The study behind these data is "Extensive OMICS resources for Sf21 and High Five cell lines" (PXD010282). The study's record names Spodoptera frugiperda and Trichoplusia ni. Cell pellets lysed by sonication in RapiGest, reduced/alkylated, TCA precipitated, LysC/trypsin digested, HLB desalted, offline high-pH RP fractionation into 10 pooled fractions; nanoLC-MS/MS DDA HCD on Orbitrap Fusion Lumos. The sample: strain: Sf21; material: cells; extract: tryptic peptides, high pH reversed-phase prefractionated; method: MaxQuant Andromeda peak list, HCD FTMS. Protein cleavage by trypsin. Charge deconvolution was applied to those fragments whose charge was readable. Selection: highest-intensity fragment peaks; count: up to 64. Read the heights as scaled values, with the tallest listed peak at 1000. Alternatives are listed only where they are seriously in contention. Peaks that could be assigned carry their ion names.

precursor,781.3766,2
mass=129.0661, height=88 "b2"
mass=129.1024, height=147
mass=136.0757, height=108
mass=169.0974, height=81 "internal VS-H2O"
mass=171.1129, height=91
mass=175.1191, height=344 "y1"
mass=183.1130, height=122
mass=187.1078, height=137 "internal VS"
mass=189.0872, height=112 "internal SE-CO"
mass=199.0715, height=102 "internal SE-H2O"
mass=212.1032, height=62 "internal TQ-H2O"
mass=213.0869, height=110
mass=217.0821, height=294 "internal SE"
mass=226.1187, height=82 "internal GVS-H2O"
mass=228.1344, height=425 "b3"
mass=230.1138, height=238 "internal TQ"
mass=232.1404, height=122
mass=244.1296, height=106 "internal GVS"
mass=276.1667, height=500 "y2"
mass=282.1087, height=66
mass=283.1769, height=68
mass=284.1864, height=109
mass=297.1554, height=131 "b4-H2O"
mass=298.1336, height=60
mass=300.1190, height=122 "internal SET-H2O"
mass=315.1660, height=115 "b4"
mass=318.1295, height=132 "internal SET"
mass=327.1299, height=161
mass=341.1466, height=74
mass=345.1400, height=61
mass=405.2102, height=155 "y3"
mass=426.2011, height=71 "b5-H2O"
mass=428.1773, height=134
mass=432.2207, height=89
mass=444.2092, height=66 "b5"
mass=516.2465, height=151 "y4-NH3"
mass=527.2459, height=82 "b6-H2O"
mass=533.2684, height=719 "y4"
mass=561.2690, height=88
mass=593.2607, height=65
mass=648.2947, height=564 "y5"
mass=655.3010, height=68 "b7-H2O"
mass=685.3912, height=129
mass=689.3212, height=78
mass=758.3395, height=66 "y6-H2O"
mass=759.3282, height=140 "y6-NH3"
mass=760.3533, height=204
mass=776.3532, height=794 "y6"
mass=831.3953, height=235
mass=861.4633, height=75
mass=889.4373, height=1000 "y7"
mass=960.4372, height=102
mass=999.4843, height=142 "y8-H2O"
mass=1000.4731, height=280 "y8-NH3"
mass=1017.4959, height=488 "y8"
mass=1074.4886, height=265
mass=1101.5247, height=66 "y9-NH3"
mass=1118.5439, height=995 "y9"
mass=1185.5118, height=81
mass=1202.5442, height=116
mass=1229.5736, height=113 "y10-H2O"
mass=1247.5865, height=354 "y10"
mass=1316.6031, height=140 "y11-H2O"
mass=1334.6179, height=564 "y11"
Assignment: AGVSETQLQDQETR (prob. 99%)
Elemental formula: C62H104N20O27
Theoretical neutral mass: 1560.7380 Da
Error: +0.4 ppm
Backbone bonds with an ion: 12 of 13
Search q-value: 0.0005
Observed mass: 1560.739 Da